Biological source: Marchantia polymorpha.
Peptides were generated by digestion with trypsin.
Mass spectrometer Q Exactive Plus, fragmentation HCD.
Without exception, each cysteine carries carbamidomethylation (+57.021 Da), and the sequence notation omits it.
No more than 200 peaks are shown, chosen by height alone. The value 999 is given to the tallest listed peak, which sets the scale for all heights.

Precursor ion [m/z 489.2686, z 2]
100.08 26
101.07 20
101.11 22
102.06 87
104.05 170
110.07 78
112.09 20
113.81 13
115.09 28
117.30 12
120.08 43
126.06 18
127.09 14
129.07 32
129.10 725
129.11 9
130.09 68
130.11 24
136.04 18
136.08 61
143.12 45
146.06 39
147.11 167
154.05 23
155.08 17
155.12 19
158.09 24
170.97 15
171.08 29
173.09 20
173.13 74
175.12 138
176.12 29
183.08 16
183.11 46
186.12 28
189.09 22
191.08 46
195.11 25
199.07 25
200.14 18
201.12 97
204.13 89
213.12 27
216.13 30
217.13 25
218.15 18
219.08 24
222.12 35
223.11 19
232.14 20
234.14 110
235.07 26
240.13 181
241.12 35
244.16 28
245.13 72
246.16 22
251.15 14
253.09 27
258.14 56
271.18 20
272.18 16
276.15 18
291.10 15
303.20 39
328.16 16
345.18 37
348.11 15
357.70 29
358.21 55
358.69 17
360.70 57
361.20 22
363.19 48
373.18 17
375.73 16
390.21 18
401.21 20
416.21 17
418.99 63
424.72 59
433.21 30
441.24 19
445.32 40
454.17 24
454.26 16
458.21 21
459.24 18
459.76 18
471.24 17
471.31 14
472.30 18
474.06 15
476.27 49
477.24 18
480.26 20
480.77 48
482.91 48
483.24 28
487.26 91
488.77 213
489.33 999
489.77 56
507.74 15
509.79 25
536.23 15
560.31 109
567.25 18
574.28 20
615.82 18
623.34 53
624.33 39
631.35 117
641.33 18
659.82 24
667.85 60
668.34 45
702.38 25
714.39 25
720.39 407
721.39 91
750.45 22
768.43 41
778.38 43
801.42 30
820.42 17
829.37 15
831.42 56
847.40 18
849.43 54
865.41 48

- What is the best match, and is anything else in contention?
  KEPFLESK
Conf.: 99%
Close rivals: -

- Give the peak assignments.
  y1 (147.11), y2 (234.14), y3 (363.19), y4 (476.27), y5 (623.34), y6 (720.39), y6^2 (360.70), y7 (849.43), b2 (258.14), b7 (831.42), b7^2 (416.21), y1-H2O (129.10), y1-NH3 (130.09), y2-H2O (216.13), y3-H2O (345.18), y4-NH3 (459.24), y6-H2O (702.38), b2-H2O (240.13), b2-NH3 (241.12), a1 (101.11), precursor-H2O^2 (480.26), int. PFL (358.21), int. FLES (477.24), int. EPFL (487.26), int. PFLES (574.28), immonium E (102.06), immonium F (120.08), y1-H2O iso1 (130.11), y6^2 iso1 (361.20), y6 iso1 (721.39)

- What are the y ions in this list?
  y1, y2, y3, y4, y5, y6 and y7.

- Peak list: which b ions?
  b2 and b7.

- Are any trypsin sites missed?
  Uncut after K1; total 1.

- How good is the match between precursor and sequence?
  theoretical_mz=489.2687; error=-0.3 ppm.